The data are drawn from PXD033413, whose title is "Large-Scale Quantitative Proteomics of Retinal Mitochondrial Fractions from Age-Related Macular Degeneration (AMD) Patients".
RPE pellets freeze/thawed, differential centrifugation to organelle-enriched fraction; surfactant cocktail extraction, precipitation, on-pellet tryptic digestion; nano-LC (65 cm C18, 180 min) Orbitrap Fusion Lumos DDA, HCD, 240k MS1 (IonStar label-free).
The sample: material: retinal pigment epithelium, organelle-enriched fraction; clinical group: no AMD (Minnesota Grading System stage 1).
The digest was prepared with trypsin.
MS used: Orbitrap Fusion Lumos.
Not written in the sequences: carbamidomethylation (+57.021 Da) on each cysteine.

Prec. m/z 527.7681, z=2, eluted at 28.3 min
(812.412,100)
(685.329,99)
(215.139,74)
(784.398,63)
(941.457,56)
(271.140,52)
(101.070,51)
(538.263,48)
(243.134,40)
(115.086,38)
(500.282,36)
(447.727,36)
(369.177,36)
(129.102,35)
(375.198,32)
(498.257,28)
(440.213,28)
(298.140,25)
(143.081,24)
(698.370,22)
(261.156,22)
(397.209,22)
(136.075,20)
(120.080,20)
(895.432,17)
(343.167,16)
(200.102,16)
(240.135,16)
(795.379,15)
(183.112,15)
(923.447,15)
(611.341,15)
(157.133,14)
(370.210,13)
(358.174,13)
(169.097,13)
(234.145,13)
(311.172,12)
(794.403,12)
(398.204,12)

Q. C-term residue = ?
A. Lysine [K].

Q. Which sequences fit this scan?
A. AAQVFYNNK
Certainty: 99%

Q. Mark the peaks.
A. 101.070 is immonium Q | 115.086 is a2 | 120.080 is immonium F | 129.102 is y1-H2O | 136.075 is immonium Y | 143.081 is b2 | 261.156 is y2 | 271.140 is b3 | 343.167 is y5++ | 358.174 is y3-NH3 | 370.210 is b4 | 375.198 is y3 | 538.263 is y4 | 685.329 is y5 | 784.398 is y6 | 895.432 is y7-NH3
Probably mixed in: IENSLTYSK/2 at m/z 527.77, with 234.145 is y2 | 243.134 is b2 | 397.209 is y3 | 498.257 is y4 | 611.341 is y5 | 698.370 is y6 | 812.412 is y7 | 941.457 is y8